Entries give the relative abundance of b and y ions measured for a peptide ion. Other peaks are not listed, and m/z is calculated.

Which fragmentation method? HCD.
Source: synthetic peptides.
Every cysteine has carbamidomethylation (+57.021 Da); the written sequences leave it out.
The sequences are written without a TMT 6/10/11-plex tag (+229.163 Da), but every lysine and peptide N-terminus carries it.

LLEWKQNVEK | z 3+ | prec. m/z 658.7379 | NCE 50
m/z 343.254 (100) "b(1)"
m/z 376.276 (39) "y(1)"
m/z 456.338 (49) "b(2)"
m/z 505.318 (24) "y(2)"
m/z 564.863 (3) "b(5)++"
m/z 585.381 (76) "b(3)"
m/z 602.377 (2) "y(6)++"
m/z 604.387 (12) "y(3)"
m/z 628.892 (2) "b(6)++"
m/z 685.913 (2) "b(7)++"
m/z 718.430 (11) "y(4)"
m/z 771.460 (13) "b(4)"
m/z 846.488 (8) "y(5)"

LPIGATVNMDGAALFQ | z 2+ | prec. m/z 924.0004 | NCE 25
m/z 147.076 (54) "y(1)"
m/z 294.145 (100) "y(2)"
m/z 343.254 (32) "b(1)"
m/z 407.229 (17) "y(3)"
m/z 553.391 (22) "b(3)"
m/z 681.450 (17) "b(5)"
m/z 782.497 (19) "b(6)"
m/z 881.566 (36) "b(7)"
m/z 995.609 (19) "b(8)"
m/z 1126.649 (11) "b(9)"
m/z 1241.676 (11) "b(10)"
m/z 1369.735 (15) "b(12)"
m/z 1440.772 (34) "b(13)"
m/z 1553.856 (26) "b(14)"

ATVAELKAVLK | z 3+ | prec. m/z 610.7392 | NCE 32
m/z 301.207 (26) "b(1)"
m/z 376.276 (44) "y(1)"
m/z 402.255 (15) "b(2)"
m/z 489.360 (43) "y(2)"
m/z 501.323 (17) "b(3)"
m/z 508.865 (24) "y(5)++"
m/z 565.407 (100) "y(6)++"
m/z 572.361 (20) "b(4)"
m/z 586.376 (95) "b(7)++"
m/z 588.428 (23) "y(3)"
m/z 621.895 (60) "b(8)++"
m/z 629.929 (19) "y(7)++"
m/z 659.465 (46) "y(4)"
m/z 665.447 (37) "y(8)++"
m/z 671.429 (85) "b(9)++"
m/z 701.403 (51) "b(5)"
m/z 714.981 (32) "y(9)++"
m/z 727.971 (49) "b(10)++"
m/z 765.505 (78) "y(10)++"
m/z 814.487 (7) "b(6)"

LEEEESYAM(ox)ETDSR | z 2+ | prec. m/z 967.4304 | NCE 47
m/z 175.119 (27) "y(1)"
m/z 262.151 (100) "y(2)"
m/z 343.254 (20) "b(1)"
m/z 377.178 (8) "y(3)"
m/z 472.297 (22) "b(2)"
m/z 478.226 (6) "y(4)"
m/z 601.339 (16) "b(3)"
m/z 607.268 (3) "y(5)"
m/z 730.382 (15) "b(4)"
m/z 859.425 (12) "b(5)"
m/z 946.457 (10) "b(6)"
m/z 1109.520 (2) "b(7)"
m/z 1180.557 (1) "b(8)"

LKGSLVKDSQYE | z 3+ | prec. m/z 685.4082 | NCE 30
m/z 148.060 (33) "y(1)"
m/z 311.124 (100) "y(2)"
m/z 343.254 (42) "b(1)"
m/z 350.760 (50) "b(2)++"
m/z 379.270 (25) "b(3)++"
m/z 422.786 (58) "b(4)++"
m/z 439.182 (8) "y(3)"
m/z 479.328 (100) "b(5)++"
m/z 526.214 (8) "y(4)"
m/z 528.863 (92) "b(6)++"
m/z 707.492 (58) "b(7)++"
m/z 765.005 (67) "b(8)++"
m/z 808.521 (33) "b(9)++"
m/z 856.485 (42) "y(11)++"
m/z 872.550 (83) "b(10)++"
m/z 954.082 (8) "b(11)++"
m/z 957.650 (8) "b(5)"
m/z 998.499 (33) "y(6)"
m/z 1097.568 (25) "y(7)"
m/z 1210.652 (8) "y(8)"
m/z 1354.705 (8) "y(10)"

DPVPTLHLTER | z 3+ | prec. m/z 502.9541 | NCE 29
m/z 175.119 (67) "y(1)"
m/z 328.180 (100) "y(5)++"
m/z 345.197 (100) "b(1)"
m/z 405.209 (33) "y(3)"
m/z 442.250 (33) "b(2)"
m/z 483.772 (67) "y(8)++"
m/z 495.285 (33) "b(7)++"
m/z 518.293 (100) "y(4)"
m/z 541.318 (100) "b(3)"
m/z 581.833 (33) "y(10)++"
m/z 655.352 (67) "y(5)"

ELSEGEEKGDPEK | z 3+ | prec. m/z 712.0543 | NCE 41
m/z 359.213 (34) "b(1)"
m/z 376.276 (36) "y(1)"
m/z 472.297 (13) "b(2)"
m/z 505.318 (7) "y(2)"
m/z 559.329 (10) "b(3)"
m/z 566.342 (3) "y(6)++"
m/z 602.371 (100) "y(3)"
m/z 630.864 (4) "y(7)++"
m/z 680.872 (3) "b(8)++"
m/z 688.371 (9) "b(4)"
m/z 695.385 (1) "y(8)++"
m/z 709.382 (3) "b(9)++"
m/z 717.398 (3) "y(4)"
m/z 723.896 (4) "y(9)++"
m/z 745.393 (6) "b(5)"
m/z 766.896 (45) "b(10)++"
m/z 774.419 (5) "y(5)"
m/z 788.417 (2) "y(10)++"
m/z 831.933 (3) "y(11)++"
m/z 874.436 (11) "b(6)"
m/z 879.944 (2) "b(12)++"
m/z 888.475 (3) "y(12)++"
m/z 1003.478 (8) "b(7)"
m/z 1532.784 (2) "b(10)"

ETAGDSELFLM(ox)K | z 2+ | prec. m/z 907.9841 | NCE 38
m/z 359.213 (76) "b(1)"
m/z 376.276 (63) "y(1)"
m/z 460.260 (42) "b(2)"
m/z 523.311 (10) "y(2)"
m/z 531.298 (28) "b(3)"
m/z 588.319 (15) "b(4)"
m/z 636.395 (8) "y(3)"
m/z 703.346 (100) "b(5)"
m/z 783.464 (6) "y(4)"
m/z 790.378 (18) "b(6)"
m/z 896.548 (2) "y(5)"
m/z 919.421 (70) "b(7)"
m/z 1025.590 (1) "y(6)"
m/z 1032.505 (49) "b(8)"
m/z 1112.622 (4) "y(7)"
m/z 1179.573 (41) "b(9)"
m/z 1284.671 (2) "y(9)"
m/z 1292.657 (20) "b(10)"
m/z 1355.708 (2) "y(10)"
m/z 1456.755 (2) "y(11)"